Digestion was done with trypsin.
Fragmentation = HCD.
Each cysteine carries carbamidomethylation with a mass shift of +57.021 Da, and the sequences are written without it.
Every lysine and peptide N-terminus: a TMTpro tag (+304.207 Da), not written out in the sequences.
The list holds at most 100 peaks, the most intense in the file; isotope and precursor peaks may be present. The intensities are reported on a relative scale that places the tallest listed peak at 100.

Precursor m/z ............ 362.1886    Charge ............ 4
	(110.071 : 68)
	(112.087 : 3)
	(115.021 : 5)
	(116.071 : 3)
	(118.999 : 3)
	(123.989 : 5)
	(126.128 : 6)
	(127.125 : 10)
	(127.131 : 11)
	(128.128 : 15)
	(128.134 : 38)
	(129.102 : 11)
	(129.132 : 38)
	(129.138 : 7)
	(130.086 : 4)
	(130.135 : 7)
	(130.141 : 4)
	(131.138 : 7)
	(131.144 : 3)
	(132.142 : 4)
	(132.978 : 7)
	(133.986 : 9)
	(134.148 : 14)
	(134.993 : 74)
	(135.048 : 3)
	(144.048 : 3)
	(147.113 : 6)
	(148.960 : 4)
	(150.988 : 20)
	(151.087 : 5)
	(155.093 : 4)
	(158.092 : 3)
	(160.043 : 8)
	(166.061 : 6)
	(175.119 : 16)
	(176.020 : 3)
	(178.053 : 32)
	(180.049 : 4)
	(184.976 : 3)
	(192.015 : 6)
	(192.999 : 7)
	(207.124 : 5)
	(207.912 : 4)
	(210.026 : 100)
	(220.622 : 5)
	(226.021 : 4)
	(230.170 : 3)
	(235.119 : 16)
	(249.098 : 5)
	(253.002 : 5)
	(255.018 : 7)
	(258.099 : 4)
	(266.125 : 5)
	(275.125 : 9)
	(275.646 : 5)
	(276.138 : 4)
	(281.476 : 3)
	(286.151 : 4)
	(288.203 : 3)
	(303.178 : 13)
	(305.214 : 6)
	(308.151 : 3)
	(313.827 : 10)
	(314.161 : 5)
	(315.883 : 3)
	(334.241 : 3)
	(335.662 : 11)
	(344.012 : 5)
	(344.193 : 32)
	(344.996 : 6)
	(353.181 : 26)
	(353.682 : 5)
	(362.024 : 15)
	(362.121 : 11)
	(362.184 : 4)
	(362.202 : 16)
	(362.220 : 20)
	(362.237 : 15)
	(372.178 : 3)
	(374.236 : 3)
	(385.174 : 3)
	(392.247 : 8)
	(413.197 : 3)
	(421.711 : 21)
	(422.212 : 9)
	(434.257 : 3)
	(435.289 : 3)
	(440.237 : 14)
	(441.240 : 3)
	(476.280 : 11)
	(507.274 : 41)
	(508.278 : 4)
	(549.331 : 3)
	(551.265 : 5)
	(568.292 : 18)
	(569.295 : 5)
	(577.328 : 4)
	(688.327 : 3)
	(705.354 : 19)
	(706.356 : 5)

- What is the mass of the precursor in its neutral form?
  Neutral mass: 1444.725 Da; formula: (m/z − 1.00728) × 4.

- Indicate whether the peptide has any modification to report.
  No, none to report.

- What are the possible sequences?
  1. SDPHHQHQR (prob. 99%)

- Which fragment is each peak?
  immonium H 110.071
immonium R-17 112.087
reporter ion 126.128
reporter ion 127.125
reporter ion 127.131
reporter ion 128.128
reporter ion 128.134
reporter ion 129.132
reporter ion 129.138
reporter ion 130.135
reporter ion 130.141
reporter ion 131.138
reporter ion 131.144
reporter ion 132.142
reporter ion 134.148
y1-17 158.092
y1 175.119
y3^2 220.622
y4-17^2 276.138
y6^3 281.476
y2-17 286.151
y2 303.178
cleaved tag 305.214
y7^3 313.827
y7^3 iso1 314.161
y5^2 353.181
y5^2 iso1 353.682
internal PHH 372.178
b1 392.247
y6-17^2 413.197
y6^2 421.711
y6^2 iso1 422.212
y3 440.237
y3 iso1 441.240
b2 507.274
b2 iso1 508.278
y4-17 551.265
y4 568.292
y4 iso1 569.295
y5-17 688.327
y5 705.354
y5 iso1 706.356

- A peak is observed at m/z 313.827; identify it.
  m/z 313.827 is identified as y7^3, representing the last 7 residues (PHHQHQR), charge 3+.